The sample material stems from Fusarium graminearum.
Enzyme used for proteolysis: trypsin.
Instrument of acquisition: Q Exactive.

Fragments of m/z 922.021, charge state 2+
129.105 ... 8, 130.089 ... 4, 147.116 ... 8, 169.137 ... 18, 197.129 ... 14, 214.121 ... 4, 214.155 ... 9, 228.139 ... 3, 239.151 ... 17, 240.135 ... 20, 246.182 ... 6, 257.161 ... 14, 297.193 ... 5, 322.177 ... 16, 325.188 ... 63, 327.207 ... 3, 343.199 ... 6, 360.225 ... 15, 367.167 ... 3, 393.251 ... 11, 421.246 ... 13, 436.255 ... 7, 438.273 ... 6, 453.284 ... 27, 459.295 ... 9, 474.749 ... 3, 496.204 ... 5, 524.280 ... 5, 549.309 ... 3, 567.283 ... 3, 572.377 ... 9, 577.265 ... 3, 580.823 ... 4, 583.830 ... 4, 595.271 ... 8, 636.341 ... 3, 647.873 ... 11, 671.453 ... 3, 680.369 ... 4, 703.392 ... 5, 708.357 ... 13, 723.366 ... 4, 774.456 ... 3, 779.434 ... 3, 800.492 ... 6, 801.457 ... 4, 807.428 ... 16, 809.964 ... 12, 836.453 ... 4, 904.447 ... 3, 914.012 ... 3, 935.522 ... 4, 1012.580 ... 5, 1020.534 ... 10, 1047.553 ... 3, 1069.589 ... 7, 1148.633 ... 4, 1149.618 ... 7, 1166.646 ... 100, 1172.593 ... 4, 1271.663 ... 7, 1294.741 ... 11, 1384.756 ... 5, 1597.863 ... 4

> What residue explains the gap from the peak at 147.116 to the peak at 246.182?
A difference of 99.066 is observed; it matches valine (V), residue mass 99.068.

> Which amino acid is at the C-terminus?
Lysine (K).

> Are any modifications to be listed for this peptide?
Yes (cyclisation to pyroglutamate on the N-terminus).

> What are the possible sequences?
- (-17.03)-QIPVQKPGPDEVLVNVK | 99%

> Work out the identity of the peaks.
147.116 is y1; 246.182 is y2; 360.225 is y3; 459.295 is y4; 572.377 is y5; 671.453 is y6; 800.492 is y7; 1012.580 is y9; 1069.589 is y10; 1166.646 is y11; 583.830 is y11++; 1294.741 is y12; 647.873 is y12++; 809.964 is y15++; 322.177 is b3; 421.246 is b4; 549.309 is b5; 774.456 is b7; 1172.593 is b11; 1271.663 is b12; 636.341 is b12++; 1384.756 is b13; 1597.863 is b15; 343.199 is y3-NH3; 1148.633 is y11-H2O; 1149.618 is y11-NH3; 703.392 is y13-NH3++; 801.457 is y15-NH3++; 197.129 is a2; 393.251 is a4; 214.121 is internal VN; 257.161 is internal QK; 325.188 is internal PVQ; 438.273 is internal IPVQ; 453.284 is internal PVQK; 496.204 is internal PGPDE; 595.271 is internal PGPDEV

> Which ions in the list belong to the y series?
y1, y2, y3, y4, y5, y6, y7, y9, y10, y11, y12 and y15.

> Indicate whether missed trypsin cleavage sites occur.
No missed cleavages.

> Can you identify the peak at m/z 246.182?
The ion y2 gives the peak at m/z 246.182; it corresponds to the last 2 residues (VK), charge 1+.

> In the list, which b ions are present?
b3, b4, b5, b7, b11, b12, b13 and b15.